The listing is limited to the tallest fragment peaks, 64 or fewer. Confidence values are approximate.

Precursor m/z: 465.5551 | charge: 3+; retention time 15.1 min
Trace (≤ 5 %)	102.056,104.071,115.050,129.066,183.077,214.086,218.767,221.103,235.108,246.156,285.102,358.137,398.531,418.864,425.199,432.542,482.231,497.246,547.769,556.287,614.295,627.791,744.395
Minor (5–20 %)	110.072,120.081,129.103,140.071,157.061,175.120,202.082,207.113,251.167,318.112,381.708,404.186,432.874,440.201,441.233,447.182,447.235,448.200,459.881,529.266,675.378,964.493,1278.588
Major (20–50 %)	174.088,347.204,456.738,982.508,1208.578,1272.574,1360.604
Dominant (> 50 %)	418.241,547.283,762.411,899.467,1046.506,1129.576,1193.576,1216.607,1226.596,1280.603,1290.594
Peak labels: 175.120: y1, 246.156: y2, 347.204: y3, 418.241: y4, 547.283: y5, 675.378: y6, 762.411: y7, 381.708: y7^2, 899.467: y8, 1046.506: y9, 1193.576: y10, 398.531: y10^3, 1280.603: y11, 202.082: b2, 744.395: y7-H2O, 441.233: y8-H2O^2, 982.508: y9-CH4SO, 1129.576: y10-CH4SO, 1216.607: y11-CH4SO, 174.088: a2, 459.881: precursor-NH3^3, 207.113: SF-CO internal, 235.108: SF internal, 285.102: M[Oxidation]H internal, 102.056: E immonium, 110.072: H immonium, 120.081: F immonium
Putative peptide: NSFM[Oxidation]HSKEATAR (99%)
Modified residues: oxidation on M4
Formula: C57H91N19O20S
Calculated monoisotopic mass: 1393.6408 Da
Error: +1.9 ppm
Explained intensity: 64%
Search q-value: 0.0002
From protein: Ribosome quality control complex subunit NEMF (NEMF, O60524)
Protein positions: 1031-1042
Precursor neutral mass: 1393.643 Da

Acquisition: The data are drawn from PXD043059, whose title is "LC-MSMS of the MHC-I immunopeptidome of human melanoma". Sample species: Homo sapiens. Sample details: extract: MHC class I immunoprecipitated peptides. Digestion protocol: none (no protease). Which instrument? orbitrap.